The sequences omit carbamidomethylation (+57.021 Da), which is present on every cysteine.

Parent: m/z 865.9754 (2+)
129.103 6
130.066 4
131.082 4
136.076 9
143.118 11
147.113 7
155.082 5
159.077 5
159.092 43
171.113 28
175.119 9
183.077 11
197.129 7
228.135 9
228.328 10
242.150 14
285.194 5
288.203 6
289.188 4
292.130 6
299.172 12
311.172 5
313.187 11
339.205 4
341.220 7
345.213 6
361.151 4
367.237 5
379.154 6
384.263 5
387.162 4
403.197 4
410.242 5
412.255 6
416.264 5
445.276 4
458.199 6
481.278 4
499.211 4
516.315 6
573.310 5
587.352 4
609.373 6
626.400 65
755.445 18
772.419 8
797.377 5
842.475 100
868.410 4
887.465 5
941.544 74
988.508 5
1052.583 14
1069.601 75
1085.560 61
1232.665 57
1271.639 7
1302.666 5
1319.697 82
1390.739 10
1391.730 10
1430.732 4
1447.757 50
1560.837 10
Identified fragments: 131.082 int AS-CO | 136.076 imm(Y) | 143.118 a2 | 159.077 int AS | 171.113 b2 | 175.119 y1 | 228.135 int QV | 242.150 int LQ | 288.203 y2 | 292.130 int YQ | 313.187 int ALGA | 339.205 int PLQ | 341.220 b4 | 384.263 a5 | 412.255 b5 | 416.264 y3 | 481.278 b6-H2O | 609.373 y5-NH3 | 626.400 y5 | 755.445 y6 | 842.475 y7 | 941.544 y8 | 1052.583 y9-NH3 | 1069.601 y9 | 1232.665 y10 | 1302.666 y11-NH3 | 1319.697 y11 | 1390.739 y12 | 1391.730 y12 iso1 | 1430.732 y13-NH3 | 1447.757 y13 | 1560.837 y14
Best candidate: VALGASYQVSEPLQLR
Reliability: 0.99
PTMs: none
Formula: C77H127N21O24
Mass error: -0.0 ppm
From protein: Outer membrane protein NMB0088 (NCTC10529_00074, A0AAX2J1U1)
Taxon: Kingella kingae

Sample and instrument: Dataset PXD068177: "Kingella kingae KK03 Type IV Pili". The sample was sourced from Kingella kingae PYKK081. Sample conditions: strain: KK03; genotype: wild type; material: purified type IV pili; medium: chocolate agar. The protein sample was treated with trypsin for digestion. Data acquired on Orbitrap Exploris 480.